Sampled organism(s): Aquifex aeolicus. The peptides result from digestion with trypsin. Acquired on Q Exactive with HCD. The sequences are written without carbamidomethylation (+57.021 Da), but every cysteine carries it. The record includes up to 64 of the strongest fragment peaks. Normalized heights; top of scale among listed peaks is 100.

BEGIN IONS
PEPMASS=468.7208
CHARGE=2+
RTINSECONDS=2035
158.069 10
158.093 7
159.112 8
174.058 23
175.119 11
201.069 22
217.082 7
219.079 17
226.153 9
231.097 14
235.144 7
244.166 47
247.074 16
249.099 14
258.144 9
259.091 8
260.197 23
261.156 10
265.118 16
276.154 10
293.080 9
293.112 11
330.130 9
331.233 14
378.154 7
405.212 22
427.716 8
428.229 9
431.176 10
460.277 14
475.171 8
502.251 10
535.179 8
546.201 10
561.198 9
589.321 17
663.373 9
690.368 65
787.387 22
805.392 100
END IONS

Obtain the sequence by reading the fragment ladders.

The precursor at m/z 468.7208, charge 2+, has a neutral mass of 935.427 Da.

The y ions, taken from the C-terminus, build up from water plus a proton (19.018):
y2 260.197: +241.179 = possibly K + L/I (order not shown)
y3 331.233: +71.036 = A
y4 460.277: +129.044 = E
y5 589.321: +129.044 = E
y6 690.368: +101.047 = T
y7 805.392: +115.024 = D
From the last y ion to the intact peptide (MH+): 131.04 = M

Together the steps give MDTEEA<gap 241.179>, with each open stretch written as its mass.

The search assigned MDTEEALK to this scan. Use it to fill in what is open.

- LK: calculated 241.179, observed 241.179
Whole peptide: calculated 935.427 Da, measured 935.427.

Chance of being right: 99%
Ions assigned:
* 805.392 = y7
* 690.368 = y6
* 260.197 = y2
* 787.387 = y7-H2O
* 589.321 = y5
* 219.079 = a2
* 247.074 = b2
* 460.277 = y4
* 231.097 = internal TE
* 331.233 = y3
* 431.176 = internal TEEA
* 330.130 = internal EEA
* 259.091 = internal EE
* 475.171 = internal DTEE
* 217.082 = internal DT